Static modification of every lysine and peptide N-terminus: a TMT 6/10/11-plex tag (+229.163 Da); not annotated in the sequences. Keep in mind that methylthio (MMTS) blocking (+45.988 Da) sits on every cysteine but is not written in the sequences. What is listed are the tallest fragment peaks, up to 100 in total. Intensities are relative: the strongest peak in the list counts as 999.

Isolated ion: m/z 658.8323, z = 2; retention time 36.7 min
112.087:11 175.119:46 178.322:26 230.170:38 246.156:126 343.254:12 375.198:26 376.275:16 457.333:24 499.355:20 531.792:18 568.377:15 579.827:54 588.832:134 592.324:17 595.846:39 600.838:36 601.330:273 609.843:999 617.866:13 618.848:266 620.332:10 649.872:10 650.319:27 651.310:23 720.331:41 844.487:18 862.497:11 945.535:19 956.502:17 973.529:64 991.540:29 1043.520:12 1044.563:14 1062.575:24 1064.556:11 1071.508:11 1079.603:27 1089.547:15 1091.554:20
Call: IRS[Phospho]FEEAR, near certain
Mods: phosphorylation on S3; Monoisotopic mass: 1315.6489 Da; Intensity explained: 57%; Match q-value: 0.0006; From protein: Serine/threonine-protein phosphatase 2B catalytic subunit gamma isoform (Ppp3cc, P48455); Location: 460-467; Precursor neutral mass: 1315.650 Da; Order taken from the database: F4-E5
Ions assigned:
175.119 y1
246.156 y2
375.198 y3
651.310 y5
343.254 b1
499.355 b2
1071.508 b6
720.331 y6-H3PO4
568.377 b3-H3PO4
844.487 b5-H3PO4
973.529 b6-H3PO4
1044.563 b7-H3PO4
609.843 precursor-H3PO4 2+
650.319 precursor-NH3 2+
112.087 R-NH3 immonium
230.170 tag ion

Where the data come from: Sampled organism(s): Mus musculus. The study asks how the natural compound Corylin delays aging in mice, using proteome, phosphoproteome and lysine acetylome profiling of quadriceps, kidney and liver from male and female mice. Young, aged, and aged Corylin-treated mice are compared, with samples multiplexed by TMT 10-plex labeling alongside a pooled reference channel. These runs are the phosphoproteome part. Sample details: strain: C57BL/6J; material: quadriceps muscle; extract: TiO2 phosphopeptide enrichment (acetyl-lysine flow-through); sex: female; mixed groups: young, aged, aged + Corylin, pooled reference. Protease used: trypsin. Analysis was carried out on Orbitrap Fusion Lumos.